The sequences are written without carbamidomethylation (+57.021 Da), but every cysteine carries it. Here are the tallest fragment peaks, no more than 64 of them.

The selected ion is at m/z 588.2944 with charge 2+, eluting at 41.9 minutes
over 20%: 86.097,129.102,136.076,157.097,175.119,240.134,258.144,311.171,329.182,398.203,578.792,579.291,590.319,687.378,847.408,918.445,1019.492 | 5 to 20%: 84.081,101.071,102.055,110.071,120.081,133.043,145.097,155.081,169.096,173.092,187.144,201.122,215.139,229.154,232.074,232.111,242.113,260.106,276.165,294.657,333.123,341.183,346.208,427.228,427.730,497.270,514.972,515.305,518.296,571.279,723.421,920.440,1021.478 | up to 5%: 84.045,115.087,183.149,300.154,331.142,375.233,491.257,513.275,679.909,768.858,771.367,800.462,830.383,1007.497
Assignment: [Carbamyl]-ITACVPSQTR
Conf.: very likely, 90%
Mods: carbamylation on the N-terminus
Calculated monoisotopic mass: 1174.5765 Da
Precursor mass error: -1.9 ppm
Bond coverage: 8 of 9
Source protein: Phycobilisome 7.8 kDa linker polypeptide, allophycocyanin-associated, core (apcC, Q01950)
Species: Synechocystis sp.
Annotated peaks:
y1	175.12
y2	276.17
y4	491.26
y5++	294.66
y6	687.38
y7	847.41
y8	918.45
y9	1019.49
b1	157.10
b2	258.14
b3	329.18
y5-NH3	571.28
y7-NH3	830.38
b2-H2O	240.13
b3-H2O	311.17
a1	129.10
prec-H2O++	579.29
int. TA-CO	145.10
int. TA-H2O	155.08
int. TA	173.09
int. AC	232.07
int. CV-CO	232.11
int. CV	260.11
int. ACV	331.14
int. TAC	333.12
imm. Q-NH3	84.05
imm. L/I	86.10
imm. Q	101.07
imm. C(cam)	133.04

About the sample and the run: Organism: Synechocystis sp. PCC 6803 substr. GT-S. Experimental condition: treatment: BS3 chemical cross-linking. Enzyme used for proteolysis: trypsin. Mass spectrometer used: Q Exactive HF.